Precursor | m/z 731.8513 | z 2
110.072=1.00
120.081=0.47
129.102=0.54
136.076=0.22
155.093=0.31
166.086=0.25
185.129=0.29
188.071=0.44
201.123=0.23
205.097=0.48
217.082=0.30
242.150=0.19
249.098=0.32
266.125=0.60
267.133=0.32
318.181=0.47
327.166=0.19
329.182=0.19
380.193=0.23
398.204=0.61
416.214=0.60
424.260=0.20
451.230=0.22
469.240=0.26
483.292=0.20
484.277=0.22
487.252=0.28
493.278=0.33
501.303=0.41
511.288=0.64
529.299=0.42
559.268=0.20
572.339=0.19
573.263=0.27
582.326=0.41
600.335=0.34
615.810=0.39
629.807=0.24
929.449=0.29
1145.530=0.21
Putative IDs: {"HQSSDKFVSELW": "90%"}
Modified residues: none
Chemical formula: C66H95N17O21
Precursor mass error: -0.5 ppm
Matched intensity: 31%
Cleavages seen: 4 of 11
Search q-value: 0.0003
From protein: Myosin-9 (MYH9, P35579)
Location: 601-612
Protein's organism: Homo sapiens
Order taken from the database: H1-Q2, S3-V8, S9-E10
Interpreted peaks:
110.07: imm. H
120.08: imm. F
205.10: y1
249.10: b2-17
266.13: b2
318.18: y2
573.26: b10^2+
629.81: b11^2+
929.45: b8
1145.53: b10

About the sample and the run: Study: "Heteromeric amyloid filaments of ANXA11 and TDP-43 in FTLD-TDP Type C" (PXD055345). The analysed material came from Homo sapiens. Enzyme used for proteolysis: chymotrypsin. Measured on Q Exactive Plus (HCD).